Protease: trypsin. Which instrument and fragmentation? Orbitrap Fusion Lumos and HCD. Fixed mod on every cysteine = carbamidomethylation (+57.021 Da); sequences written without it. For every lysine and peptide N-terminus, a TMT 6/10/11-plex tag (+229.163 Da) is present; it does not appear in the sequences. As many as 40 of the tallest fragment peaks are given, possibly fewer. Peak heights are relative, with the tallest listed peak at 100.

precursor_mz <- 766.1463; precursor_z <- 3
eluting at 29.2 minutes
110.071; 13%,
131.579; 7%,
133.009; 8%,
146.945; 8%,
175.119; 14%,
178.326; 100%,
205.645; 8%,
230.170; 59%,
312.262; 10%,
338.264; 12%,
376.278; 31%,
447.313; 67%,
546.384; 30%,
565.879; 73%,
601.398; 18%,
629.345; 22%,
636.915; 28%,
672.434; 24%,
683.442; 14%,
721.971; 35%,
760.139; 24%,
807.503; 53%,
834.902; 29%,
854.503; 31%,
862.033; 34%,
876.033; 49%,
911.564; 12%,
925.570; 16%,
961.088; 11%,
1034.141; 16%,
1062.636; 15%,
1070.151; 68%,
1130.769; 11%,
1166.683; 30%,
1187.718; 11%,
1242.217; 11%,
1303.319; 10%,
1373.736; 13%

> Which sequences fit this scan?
{"AKKDAAAVGNHVAK": "99%"}

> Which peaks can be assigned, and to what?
{"b4 2+": 565.879, "y2": 447.313, "tag ion": 230.170, "b10 2+": 807.503, "b11 2+": 876.033, "b8 2+": 721.971, "y6": 854.503, "y1": 376.278, "y3": 546.384, "y10": 1166.683, "b6 2+": 636.915, "b7 2+": 672.434, "precursor-H2O 3+": 760.139, "b5 2+": 601.398, "b12 2+": 925.570, "y4": 683.442, "immonium H": 110.071, "b4": 1130.769, "b13 2+": 961.088}

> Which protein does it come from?
NEDD8-activating enzyme E1 regulatory subunit (NAE1, Q13564), residues 350 to 363.